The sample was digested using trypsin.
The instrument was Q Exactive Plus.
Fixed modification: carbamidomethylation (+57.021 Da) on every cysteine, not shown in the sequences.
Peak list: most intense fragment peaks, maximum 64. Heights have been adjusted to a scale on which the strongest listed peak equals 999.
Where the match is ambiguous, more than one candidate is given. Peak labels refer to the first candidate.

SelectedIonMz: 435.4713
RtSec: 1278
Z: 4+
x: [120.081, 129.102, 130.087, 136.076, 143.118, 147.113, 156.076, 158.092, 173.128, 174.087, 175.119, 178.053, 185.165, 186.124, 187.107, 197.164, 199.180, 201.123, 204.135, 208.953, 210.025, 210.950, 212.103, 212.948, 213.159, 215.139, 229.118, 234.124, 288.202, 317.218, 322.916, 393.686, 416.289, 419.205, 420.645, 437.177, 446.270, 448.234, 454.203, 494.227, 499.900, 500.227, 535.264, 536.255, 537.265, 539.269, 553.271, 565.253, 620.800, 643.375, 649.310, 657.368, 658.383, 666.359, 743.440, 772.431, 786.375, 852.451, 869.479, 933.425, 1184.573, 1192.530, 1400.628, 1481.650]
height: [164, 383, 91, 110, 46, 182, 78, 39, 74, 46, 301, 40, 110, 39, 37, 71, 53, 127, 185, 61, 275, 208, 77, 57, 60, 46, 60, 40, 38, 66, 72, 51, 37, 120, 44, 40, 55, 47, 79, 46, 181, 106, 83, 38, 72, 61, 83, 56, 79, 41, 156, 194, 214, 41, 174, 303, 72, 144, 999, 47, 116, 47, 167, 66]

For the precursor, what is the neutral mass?
Taking the proton mass 1.00728 off the m/z and then multiplying by 4 gives 1737.856 Da.

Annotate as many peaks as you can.
175.119,y1
288.202,y2
448.234,y3
535.264,y4
649.310,y5
786.375,y6
393.686,y6^2+
933.425,y7
620.800,y10^2+
1400.628,y11
499.900,y12^3+
158.092,y1-NH3
539.269,b5-NH3
537.265,b9-NH3^2+
565.253,int(PCGHL)
120.081,F immonium

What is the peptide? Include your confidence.
KLPCGHLFHNSCLR 0.99

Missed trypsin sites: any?
The missed-cleavage count is 1, with no cut after K1.

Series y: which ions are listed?
y1, y2, y3, y4, y5, y6, y7, y10, y11 and y12.

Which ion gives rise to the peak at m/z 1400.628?
Peak m/z 1400.628 -> y11: the last 11 residues (CGHLFHNSCLR), charge 1+.

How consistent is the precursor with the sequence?
That is an error of +0.3 ppm, since the calculated m/z is 435.4712.